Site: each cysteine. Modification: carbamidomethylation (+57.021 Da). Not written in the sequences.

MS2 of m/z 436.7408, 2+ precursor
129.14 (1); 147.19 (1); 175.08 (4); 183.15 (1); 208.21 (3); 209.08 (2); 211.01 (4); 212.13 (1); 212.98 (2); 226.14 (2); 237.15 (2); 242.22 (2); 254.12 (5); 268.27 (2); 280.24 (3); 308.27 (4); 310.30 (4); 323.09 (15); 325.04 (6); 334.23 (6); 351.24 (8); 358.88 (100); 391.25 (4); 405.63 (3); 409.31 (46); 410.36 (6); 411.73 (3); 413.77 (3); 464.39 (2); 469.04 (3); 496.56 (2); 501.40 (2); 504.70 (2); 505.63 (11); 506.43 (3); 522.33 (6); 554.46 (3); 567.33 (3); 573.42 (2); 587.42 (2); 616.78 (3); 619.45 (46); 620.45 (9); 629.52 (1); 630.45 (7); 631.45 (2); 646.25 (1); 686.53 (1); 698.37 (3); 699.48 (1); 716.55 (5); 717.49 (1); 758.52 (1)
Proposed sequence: [Formyl]-QPPLPHR - 90%
PTMs: formylation on the N-terminus
Theoretical neutral mass: 871.4664 Da
Precursor mass error: +0.7 ppm
Share of listed intensity explained: 75%
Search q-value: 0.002
From protein: KH domain-containing, RNA-binding, signal transduction-associated protein 1 (KHDRBS1, Q07666)
Location: 37-43
Organism: Homo sapiens
Order not shown by the fragments: P5-H6
Peak annotations:
a1 129.14
y1 175.08
a2 226.14
b2-NH3 237.15
b2 254.12
y5^2 310.30
a3 323.09
b3-NH3 334.23
b3 351.24
y6^2 358.88
y3-H2O 391.25
y3 409.31
y3 13C 410.36
b4 464.39
y4 522.33
y5 619.45
y5 13C 620.45
b6 698.37
y6 716.55
y6 13C 717.49

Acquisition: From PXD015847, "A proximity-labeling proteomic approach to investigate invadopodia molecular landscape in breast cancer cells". This one is from Homo sapiens. Sample details: strain: MDA-MB-231; material: cells; extract: avidin pulldown of biotinylated proteins. Peptides were generated by digestion with trypsin. For these measurements the instrument was LTQ Orbitrap Velos. Fragment tolerance: 0.5 m/z.